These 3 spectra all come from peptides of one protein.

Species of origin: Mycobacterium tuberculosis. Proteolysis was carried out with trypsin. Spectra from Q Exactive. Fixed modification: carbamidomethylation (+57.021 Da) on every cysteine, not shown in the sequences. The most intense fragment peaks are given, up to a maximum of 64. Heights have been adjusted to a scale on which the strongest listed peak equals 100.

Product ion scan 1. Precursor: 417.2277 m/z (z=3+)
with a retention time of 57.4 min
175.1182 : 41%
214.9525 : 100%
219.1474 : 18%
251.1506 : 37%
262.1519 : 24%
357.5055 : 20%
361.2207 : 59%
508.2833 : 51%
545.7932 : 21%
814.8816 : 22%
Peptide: IHSVASFFVSR
Posterior probability: 99%
Close rivals: none close
Annotated peaks:
175.1182 : 41% y(1)
214.9525 : 100% ?
219.1474 : 18% ?
251.1506 : 37% b(2)
262.1519 : 24% y(2)
357.5055 : 20% ?
361.2207 : 59% y(3)
508.2833 : 51% b(5)
545.7932 : 21% ?
814.8816 : 22% ?

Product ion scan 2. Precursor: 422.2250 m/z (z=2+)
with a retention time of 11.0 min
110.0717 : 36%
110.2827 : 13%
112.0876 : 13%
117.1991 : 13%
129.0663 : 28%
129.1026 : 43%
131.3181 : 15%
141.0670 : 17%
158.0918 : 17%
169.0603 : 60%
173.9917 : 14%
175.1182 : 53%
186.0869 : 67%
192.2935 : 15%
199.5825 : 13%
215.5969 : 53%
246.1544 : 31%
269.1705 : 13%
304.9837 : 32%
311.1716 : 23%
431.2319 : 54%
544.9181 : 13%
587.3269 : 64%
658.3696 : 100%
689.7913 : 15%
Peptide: GQAGVANAR
Posterior probability: 99%
Close rivals: none close
Annotated peaks:
110.0717 : 36% ?
110.2827 : 13% ?
112.0876 : 13% Imm-R-NH3
117.1991 : 13% ?
129.0663 : 28% internal AG
129.1026 : 43% ?
131.3181 : 15% ?
141.0670 : 17% ?
158.0918 : 17% a(2)
169.0603 : 60% b(2)-NH3
173.9917 : 14% ?
175.1182 : 53% y(1)
186.0869 : 67% b(2)
192.2935 : 15% ?
199.5825 : 13% ?
215.5969 : 53% ?
246.1544 : 31% y(2)
269.1705 : 13% ?
304.9837 : 32% ?
311.1716 : 23% ?
431.2319 : 54% y(4)
544.9181 : 13% ?
587.3269 : 64% y(6)
658.3696 : 100% y(7)
689.7913 : 15% ?

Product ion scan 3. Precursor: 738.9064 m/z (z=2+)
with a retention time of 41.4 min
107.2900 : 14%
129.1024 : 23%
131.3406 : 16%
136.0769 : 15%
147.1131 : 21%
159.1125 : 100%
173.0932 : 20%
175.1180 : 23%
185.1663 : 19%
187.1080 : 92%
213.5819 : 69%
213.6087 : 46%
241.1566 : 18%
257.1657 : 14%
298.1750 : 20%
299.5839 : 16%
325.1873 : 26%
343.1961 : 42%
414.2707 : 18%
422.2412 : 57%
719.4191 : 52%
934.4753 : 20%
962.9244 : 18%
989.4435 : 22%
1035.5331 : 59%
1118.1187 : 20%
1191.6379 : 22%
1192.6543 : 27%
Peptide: SVVGVTTNPSIFQK
Posterior probability: 99%
Close rivals: none close
Annotated peaks:
107.2900 : 14% ?
129.1024 : 23% y(1)-H2O
131.3406 : 16% ?
136.0769 : 15% ?
147.1131 : 21% y(1)
159.1125 : 100% a(2)
173.0932 : 20% ?
175.1180 : 23% ?
185.1663 : 19% ?
187.1080 : 92% b(2)
213.5819 : 69% ?
213.6087 : 46% ?
241.1566 : 18% ?
257.1657 : 14% ?
298.1750 : 20% internal PSI
299.5839 : 16% ?
325.1873 : 26% b(4)-H2O
343.1961 : 42% b(4)
414.2707 : 18% ?
422.2412 : 57% y(3)
719.4191 : 52% ?
934.4753 : 20% ?
962.9244 : 18% ?
989.4435 : 22% ?
1035.5331 : 59% ?
1118.1187 : 20% ?
1191.6379 : 22% y(11)
1192.6543 : 27% ?

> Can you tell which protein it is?
Transaldolase (tal, P9WG33).

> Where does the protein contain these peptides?
SVVGVTTNPSIFQK (41-54), IHSVASFFVSR (199-209), GQAGVANAR (231-239).

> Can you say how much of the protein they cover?
That is 34 of 373 residues, so 9%.